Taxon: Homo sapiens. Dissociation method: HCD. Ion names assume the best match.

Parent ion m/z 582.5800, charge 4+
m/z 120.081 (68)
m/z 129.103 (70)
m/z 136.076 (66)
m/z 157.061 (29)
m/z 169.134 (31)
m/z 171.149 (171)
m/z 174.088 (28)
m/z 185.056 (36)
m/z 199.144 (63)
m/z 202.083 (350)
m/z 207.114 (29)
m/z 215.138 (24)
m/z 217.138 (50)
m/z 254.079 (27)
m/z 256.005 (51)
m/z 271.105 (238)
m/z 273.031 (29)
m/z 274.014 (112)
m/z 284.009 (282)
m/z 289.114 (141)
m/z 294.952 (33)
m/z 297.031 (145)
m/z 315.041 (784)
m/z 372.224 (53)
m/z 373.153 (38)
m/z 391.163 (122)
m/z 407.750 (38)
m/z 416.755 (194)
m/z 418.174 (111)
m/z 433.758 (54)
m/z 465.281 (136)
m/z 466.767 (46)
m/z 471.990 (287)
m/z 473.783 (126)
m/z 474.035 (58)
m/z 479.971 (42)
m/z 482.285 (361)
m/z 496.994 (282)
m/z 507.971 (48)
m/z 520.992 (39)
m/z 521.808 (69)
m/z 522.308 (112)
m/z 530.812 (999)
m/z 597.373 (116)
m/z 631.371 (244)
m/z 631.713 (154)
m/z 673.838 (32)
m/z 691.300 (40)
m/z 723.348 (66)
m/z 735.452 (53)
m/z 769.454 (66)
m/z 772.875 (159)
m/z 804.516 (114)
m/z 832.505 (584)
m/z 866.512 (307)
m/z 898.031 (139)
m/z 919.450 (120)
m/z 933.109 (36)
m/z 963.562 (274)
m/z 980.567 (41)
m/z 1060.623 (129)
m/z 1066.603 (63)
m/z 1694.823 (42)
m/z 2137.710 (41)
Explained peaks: 372.22 = y3 +PQK; 597.37 = y5 +PK; 769.45 = y7 +TA; 866.51 = y8 +P; 433.76 = y8^2+; 963.56 = y9 +P; 482.29 = y9^2+; 1060.62 = y10 +P; 530.81 = y10^2+; 898.03 = y17^2+; 631.37 = y18^3+ +P; 202.08 = b2 +SN; 289.11 = b3 +S; 129.10 = y1-H2O; 521.81 = y10-H2O^2+; 185.06 = b2-NH3; 271.11 = b3-H2O; 418.17 = b4-H2O; 174.09 = a2; 120.08 = Imm-F
Peptide candidates:
* SNSFPPIRPATVPPPTAPKPQK (90%)
Theoretical neutral mass: 2326.2798 Da
Precursor mass error: +4.8 ppm
Cleavages seen: 10 of 21
Protein match: Protein Largen (PRR16, Q569H4)
Species: Homo sapiens
Order not fixed by the main ion series: S1-N2, P6-V12, T16-A17, P18-K19, P20-K22